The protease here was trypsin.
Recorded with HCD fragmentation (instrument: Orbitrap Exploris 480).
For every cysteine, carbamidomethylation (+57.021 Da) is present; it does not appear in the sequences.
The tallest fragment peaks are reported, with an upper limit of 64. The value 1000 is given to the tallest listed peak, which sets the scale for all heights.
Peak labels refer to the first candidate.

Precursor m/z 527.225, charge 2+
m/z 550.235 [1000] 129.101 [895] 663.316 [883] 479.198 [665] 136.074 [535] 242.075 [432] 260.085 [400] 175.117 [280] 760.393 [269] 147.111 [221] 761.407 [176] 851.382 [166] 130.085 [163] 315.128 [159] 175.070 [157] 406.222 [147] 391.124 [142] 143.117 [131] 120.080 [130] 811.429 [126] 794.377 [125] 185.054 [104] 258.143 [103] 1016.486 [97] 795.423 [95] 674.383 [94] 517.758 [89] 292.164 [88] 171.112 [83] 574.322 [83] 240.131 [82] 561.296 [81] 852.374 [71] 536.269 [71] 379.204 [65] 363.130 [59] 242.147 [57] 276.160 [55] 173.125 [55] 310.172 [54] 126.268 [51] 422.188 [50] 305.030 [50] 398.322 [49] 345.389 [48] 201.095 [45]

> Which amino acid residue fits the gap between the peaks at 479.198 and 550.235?
Subtraction gives 71.037, which matches the residue mass of alanine (A) (71.037).

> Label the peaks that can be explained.
y1 175.117; y4 479.198; y5 550.235; y6 663.316; y8 851.382; b3 260.085; b4 391.124; b2-H2O 185.054; b3-H2O 242.075; a2 175.070; a4 363.130; LAG internal 242.147

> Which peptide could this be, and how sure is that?
- DSGMLAGSCR | 0.99